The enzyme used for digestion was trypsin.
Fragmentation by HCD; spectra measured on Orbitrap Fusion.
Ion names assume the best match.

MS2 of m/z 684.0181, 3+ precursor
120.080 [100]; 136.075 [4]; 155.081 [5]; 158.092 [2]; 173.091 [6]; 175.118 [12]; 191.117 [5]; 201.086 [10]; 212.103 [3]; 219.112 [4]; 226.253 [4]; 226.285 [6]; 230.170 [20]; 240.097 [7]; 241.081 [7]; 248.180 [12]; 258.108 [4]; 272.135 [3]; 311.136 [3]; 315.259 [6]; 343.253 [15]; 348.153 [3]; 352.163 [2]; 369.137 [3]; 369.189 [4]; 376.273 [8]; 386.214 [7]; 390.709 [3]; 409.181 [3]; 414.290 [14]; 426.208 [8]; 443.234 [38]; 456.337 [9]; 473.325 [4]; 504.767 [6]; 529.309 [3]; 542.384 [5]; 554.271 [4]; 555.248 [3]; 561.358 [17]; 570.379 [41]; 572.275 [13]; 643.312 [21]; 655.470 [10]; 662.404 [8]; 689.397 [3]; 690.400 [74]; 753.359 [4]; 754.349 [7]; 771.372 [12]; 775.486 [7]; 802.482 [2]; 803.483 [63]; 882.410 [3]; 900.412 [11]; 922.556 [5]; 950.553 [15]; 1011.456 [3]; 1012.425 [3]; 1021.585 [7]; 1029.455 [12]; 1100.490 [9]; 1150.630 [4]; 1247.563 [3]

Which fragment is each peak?
y1 at 175.118, y3 at 386.214, y4 at 443.234, y5 at 572.275, y6 at 643.312, y7 at 771.372, y8 at 900.412, y9 at 1029.455, y10 at 1100.490, y11 at 1247.563, b1 at 343.253, b2 at 414.290, b3 at 561.358, b4 at 690.400, b5 at 803.483, b6 at 950.553, b7 at 1021.585, b8 at 1150.630, y1-NH3 at 158.092, y2-NH3 at 272.135, y3-NH3 at 369.189, y4-NH3 at 426.208, y5-H2O at 554.271, y5-NH3 at 555.248, y7-H2O at 753.359, y7-NH3 at 754.349, y8-H2O at 882.410, y9-NH3 at 1012.425, a1 at 315.259, a4 at 662.404, a5 at 775.486, a6 at 922.556, GP internal at 155.081, AE-CO internal at 173.091, AF-CO internal at 191.117, AE internal at 201.086, PN internal at 212.103, AF internal at 219.112, EQ-H2O internal at 240.097, EQ internal at 258.108, AFE internal at 348.153, imm F at 120.080, cleaved tag at 230.170

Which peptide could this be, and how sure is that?
[TMT6plex]-LAFELFAEEQAEGPNR
Confidence: 99%

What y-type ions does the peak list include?
y1, y3, y4, y5, y6, y7, y8, y9, y10 and y11.

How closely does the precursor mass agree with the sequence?
We calculate m/z 684.0196, so the error is -2.2 ppm.

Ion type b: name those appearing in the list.
b1, b2, b3, b4, b5, b6, b7 and b8.

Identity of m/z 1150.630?
That's b8 at m/z 1150.630, in other words the first 8 residues (LAFELFAE), charge 1+.